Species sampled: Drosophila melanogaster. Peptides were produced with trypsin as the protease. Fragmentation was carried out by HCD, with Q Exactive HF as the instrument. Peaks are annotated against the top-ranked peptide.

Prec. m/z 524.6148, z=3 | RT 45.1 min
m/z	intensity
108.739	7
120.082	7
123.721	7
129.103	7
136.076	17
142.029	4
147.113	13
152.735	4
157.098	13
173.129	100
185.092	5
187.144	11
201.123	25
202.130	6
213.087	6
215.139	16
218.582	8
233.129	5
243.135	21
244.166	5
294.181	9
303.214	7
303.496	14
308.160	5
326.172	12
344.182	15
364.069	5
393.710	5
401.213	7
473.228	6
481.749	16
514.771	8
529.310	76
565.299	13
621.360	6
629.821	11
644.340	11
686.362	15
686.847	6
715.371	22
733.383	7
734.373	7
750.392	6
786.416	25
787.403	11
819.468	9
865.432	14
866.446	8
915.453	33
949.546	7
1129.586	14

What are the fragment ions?
mz,ion
129.103,y1-H2O
147.113,y1
173.129,a2
185.092,internal DP-CO
187.144,internal TL-CO
201.123,b2
213.087,internal DP
215.139,internal TL
243.135,internal IE
303.214,y2
326.172,internal IET-H2O
344.182,internal IET
393.710,y7(2+)
473.228,internal ETLE
514.771,y9(2+)
529.310,y4
565.299,y10(2+)
629.821,y11(2+)
644.340,y5
686.362,y12(2+)
715.371,y6
786.416,b7
915.453,y8
1129.586,y10

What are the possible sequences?
TVIETLEAADPERK
Chance of being right: 0.99
Close rivals: none